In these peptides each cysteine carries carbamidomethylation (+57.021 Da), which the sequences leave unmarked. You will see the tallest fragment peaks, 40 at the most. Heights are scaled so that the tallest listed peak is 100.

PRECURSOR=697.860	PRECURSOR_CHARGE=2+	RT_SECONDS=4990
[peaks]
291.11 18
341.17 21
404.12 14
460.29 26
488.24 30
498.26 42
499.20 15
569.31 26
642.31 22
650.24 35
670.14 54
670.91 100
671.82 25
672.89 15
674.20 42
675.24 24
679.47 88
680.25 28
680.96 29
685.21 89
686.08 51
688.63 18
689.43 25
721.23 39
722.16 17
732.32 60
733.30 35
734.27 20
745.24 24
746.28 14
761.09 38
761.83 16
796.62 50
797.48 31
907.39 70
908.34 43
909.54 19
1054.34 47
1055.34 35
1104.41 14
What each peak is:
291.11 y3
341.17 b4
404.12 y4
460.29 a5
488.24 b5
650.24 y6
674.20 b6
675.24 b6+i
688.63 p-H2O^2
721.23 y7
722.16 y7+i
745.24 b7
746.28 b7+i
907.39 y8
908.34 y8+i
1054.34 y9
1055.34 y9+i
1104.41 b10
Matches:
1. GGILFWADMLGSK (prob. 99%)
Mods: none
Bonds covered: 6 of 12
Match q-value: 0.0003
Observed mass: 1393.705 Da

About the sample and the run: Protein cleavage by trypsin. For these spectra the fragmentation method was CID. Expect fragment mass errors of up to 0.5 m/z.